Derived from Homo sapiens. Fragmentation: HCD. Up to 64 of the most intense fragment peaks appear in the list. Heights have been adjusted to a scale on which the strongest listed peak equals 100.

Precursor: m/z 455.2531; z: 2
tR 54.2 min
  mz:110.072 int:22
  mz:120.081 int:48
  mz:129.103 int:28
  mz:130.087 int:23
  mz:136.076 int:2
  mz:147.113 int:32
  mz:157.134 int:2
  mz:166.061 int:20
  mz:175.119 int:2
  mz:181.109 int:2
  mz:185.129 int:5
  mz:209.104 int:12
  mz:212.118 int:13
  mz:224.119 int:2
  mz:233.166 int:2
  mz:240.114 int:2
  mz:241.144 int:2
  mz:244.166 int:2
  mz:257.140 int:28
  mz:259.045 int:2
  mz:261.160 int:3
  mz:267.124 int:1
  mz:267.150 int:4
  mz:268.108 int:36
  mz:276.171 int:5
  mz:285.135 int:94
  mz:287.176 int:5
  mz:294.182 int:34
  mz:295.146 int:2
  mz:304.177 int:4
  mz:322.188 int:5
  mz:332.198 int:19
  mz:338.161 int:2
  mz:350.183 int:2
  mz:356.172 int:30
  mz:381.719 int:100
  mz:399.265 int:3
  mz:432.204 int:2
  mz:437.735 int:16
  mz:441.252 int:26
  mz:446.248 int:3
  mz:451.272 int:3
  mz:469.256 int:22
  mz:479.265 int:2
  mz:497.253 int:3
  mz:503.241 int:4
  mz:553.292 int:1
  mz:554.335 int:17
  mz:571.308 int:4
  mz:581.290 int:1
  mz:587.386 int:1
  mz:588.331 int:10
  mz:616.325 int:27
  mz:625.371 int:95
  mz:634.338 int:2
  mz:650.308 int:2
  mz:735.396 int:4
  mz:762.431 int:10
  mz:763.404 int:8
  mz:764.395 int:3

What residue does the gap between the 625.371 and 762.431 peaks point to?
The gap is 137.060, which matches histidine (H), residue mass 137.059.

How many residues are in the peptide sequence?
Its length is 7 residues.

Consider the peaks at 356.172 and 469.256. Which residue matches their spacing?
The distance between the peaks is 113.084, which fits the residue mass of leucine or isoleucine (L/I), 113.084.

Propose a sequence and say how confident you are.
FHALFFK 99%

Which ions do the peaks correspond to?
110.072	H immonium
120.081	F immonium
129.103	y_1-H2O
130.087	y_1-NH3
147.113	y_1
157.134	internal AL-CO
181.109	internal HA-CO
185.129	internal AL
209.104	internal HA
233.166	internal LF-CO
257.140	a_2
261.160	internal LF
267.124	b_2-H2O
267.150	internal FF-CO
276.171	y_2-H2O
285.135	b_2
294.182	y_2
295.146	internal FF
322.188	internal HAL
332.198	internal ALF
338.161	b_3-H2O
356.172	b_3
381.719	y_6++
441.252	y_3
446.248	precursor-H2O++
469.256	b_4
479.265	internal ALFF
554.335	y_4
588.331	a_5
616.325	b_5
625.371	y_5
762.431	y_6

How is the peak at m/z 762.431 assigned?
m/z 762.431 = y_6; the last 6 residues (HALFFK), charge 1+.

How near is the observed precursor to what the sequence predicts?
The m/z calculates to 455.2527, so the error is +0.9 ppm.